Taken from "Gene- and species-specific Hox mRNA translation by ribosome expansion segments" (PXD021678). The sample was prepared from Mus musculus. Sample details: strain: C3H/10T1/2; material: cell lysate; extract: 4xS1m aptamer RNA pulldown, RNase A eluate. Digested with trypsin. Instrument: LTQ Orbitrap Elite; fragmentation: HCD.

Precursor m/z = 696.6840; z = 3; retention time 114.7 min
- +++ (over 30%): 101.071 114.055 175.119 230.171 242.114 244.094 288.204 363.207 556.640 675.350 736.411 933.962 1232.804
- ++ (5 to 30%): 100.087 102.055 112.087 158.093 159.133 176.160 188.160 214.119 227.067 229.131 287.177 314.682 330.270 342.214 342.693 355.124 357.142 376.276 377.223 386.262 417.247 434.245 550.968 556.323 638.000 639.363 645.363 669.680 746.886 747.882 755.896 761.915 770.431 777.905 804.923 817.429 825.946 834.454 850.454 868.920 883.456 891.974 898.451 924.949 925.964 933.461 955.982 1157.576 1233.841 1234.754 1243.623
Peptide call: (ac)-AQDQGEK(tmt)ENPM(ox)RELR (99%)
Mods: acetylation on the N-terminus, a TMT 6/10/11-plex tag on K7 and oxidation on M11
Theoretical neutral mass: 2087.0269 Da
Cleavages seen: 8 of 14
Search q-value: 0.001
Taxon: Mus musculus
Observed mass: 2087.030 Da
Peak assignments: [(101.071, "immonium Q"), (230.171, "tag ion"), (175.119, "y1"), (288.204, "y2"), (675.350, "precursor-CH4SO^3"), (114.055, "b1"), (242.114, "b2"), (357.142, "b3"), (112.087, "immonium R-NH3"), (417.247, "y3"), (556.323, "y4-NH3"), (287.177, "y4^2"), (214.119, "a2"), (1157.576, "b8"), (102.055, "immonium E"), (158.093, "y1-NH3")]